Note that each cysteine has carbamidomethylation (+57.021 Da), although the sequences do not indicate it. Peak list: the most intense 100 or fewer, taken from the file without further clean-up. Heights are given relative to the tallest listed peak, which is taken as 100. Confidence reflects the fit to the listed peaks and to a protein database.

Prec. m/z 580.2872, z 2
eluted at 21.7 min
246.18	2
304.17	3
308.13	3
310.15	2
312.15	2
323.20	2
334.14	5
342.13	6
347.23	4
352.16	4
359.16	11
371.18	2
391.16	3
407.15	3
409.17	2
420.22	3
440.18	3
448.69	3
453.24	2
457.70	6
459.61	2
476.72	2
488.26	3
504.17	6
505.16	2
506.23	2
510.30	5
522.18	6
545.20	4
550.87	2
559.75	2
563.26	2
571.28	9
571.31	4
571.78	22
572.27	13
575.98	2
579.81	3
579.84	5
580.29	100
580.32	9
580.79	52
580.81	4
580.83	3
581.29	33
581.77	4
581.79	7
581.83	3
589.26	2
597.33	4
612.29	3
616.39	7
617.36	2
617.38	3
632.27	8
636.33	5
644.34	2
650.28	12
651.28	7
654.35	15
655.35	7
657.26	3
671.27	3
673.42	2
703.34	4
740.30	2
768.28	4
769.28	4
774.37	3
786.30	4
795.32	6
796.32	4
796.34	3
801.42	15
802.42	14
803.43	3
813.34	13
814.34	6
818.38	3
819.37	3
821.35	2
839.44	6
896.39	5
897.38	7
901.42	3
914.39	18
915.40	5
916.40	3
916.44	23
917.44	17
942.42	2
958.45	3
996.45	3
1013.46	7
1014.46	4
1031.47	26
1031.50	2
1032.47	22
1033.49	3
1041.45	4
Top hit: KDDFGSYTVK - 0.99
Calculated mass: 1158.5557 Da; Precursor mass error: +3.6 ppm; Bond coverage: 9 of 9; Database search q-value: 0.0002; Precursor neutral mass: 1158.560 Da; Order taken from the database: none
Interpreted peaks:
ion	m/z
y2	246.18
internal GSY	308.13
b3-17	342.13
y3	347.23
b3	359.16
internal GSYT	409.17
b8-18^2	448.69
b8^2	457.70
b4	506.23
y4	510.30
p-18^2	571.28
p-17^2	571.78
p-17^2 M+1	572.27
p^2	580.29
p^2 M+1	580.79
p^2 M+2	581.29
p^2 M+3	581.79
y5	597.33
b6-18	632.27
y6-18	636.33
b6	650.28
b6 M+1	651.28
y6	654.35
y6 M+1	655.35
b7-18	795.32
b7-17	796.32
y7	801.42
y7 M+1	802.42
b7	813.34
b7 M+1	814.34
b8-18	896.39
b8-17	897.38
b8	914.39
b8 M+1	915.40
b8 M+2	916.40
y8	916.44
y8 M+1	917.44
b9	1013.46
b9 M+1	1014.46
y9	1031.47
y9 M+1	1032.47

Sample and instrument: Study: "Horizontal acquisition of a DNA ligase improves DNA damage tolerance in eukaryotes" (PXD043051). The sample originates from Adineta vaga. The sample: material: whole animal soluble protein extract. The proteins were cleaved with trypsin. The mass spectrometer was timsTOF Pro.